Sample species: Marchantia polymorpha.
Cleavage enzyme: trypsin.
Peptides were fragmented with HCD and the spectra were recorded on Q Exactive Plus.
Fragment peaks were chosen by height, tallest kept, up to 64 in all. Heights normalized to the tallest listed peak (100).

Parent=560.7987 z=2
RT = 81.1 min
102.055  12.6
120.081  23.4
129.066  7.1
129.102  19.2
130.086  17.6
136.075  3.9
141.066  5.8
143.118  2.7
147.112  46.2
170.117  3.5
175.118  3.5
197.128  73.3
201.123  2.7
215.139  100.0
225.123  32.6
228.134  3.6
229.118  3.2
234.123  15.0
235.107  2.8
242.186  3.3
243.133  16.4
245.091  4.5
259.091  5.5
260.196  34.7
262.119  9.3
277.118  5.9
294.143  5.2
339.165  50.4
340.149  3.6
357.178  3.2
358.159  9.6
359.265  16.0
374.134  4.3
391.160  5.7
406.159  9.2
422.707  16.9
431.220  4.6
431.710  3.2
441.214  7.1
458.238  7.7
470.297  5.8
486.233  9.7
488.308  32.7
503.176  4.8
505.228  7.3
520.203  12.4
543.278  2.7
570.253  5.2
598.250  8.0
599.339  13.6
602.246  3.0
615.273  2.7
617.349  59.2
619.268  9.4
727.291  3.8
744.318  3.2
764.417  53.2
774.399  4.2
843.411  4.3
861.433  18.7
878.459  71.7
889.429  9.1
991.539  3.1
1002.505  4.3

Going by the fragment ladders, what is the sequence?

The precursor has m/z 560.7987 and charge 2+, which gives a neutral mass of 1119.583 Da.

y ions, from the C-terminus, starting at water plus a proton (19.018):
y1 147.112: +128.094 = K
y2 260.196: +113.084 = L/I
y3 359.265: +99.069 = V
y4 488.308: +129.043 = E
y5 617.349: +129.041 = E
y6 764.417: +147.068 = F
y7 878.459: +114.042 = N
y8 991.539: +113.080 = L/I
Subtract the last y ion from the whole peptide (MH+): 129.05 = E

Reading from the N-terminal end, the b series starts at a proton (1.007):
b2 243.133: +242.126 = possibly E + L/I, or K + N
b3 357.178: +114.045 = N

We match the spectrum to ELNFEEVLK, calculated mass 1119.581 Da. Caveat: nothing in these steps tells L from I.

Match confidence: 99%
Assigned peaks:
| m/z | ion |
|---|---|
| 215.139 | a2 |
| 878.459 | y7 |
| 617.349 | y5 |
| 764.417 | y6 |
| 339.165 | b3-H2O |
| 147.112 | y1 |
| 260.196 | y2 |
| 488.308 | y4 |
| 225.123 | b2-H2O |
| 120.081 | F immonium |
| 129.102 | y1-H2O |
| 861.433 | y7-NH3 |
| 130.086 | y1-NH3 |
| 243.133 | b2 |
| 359.265 | y3 |
| 234.123 | internal NF-CO |
| 599.339 | y5-H2O |
| 102.055 | a1 |
| 520.203 | internal NFEE |
| 486.233 | b4-H2O |
| 358.159 | internal EEV |
| 262.119 | internal NF |
| 406.159 | internal FEE |
| 505.228 | internal FEEV |
| 277.118 | internal FE |
| 470.297 | y4-H2O |
| 391.160 | internal NFE |
| 259.091 | internal EE |
| 431.220 | y7-NH3 2+ |
| 228.134 | internal LN |
| 340.149 | b3-NH3 |
| 242.186 | y2-H2O |
| 744.318 | b6-H2O |
| 357.178 | b3 |
| 229.118 | internal EV |
| 991.539 | y8 |
| 201.123 | internal EV-CO |
| 615.273 | b5-H2O |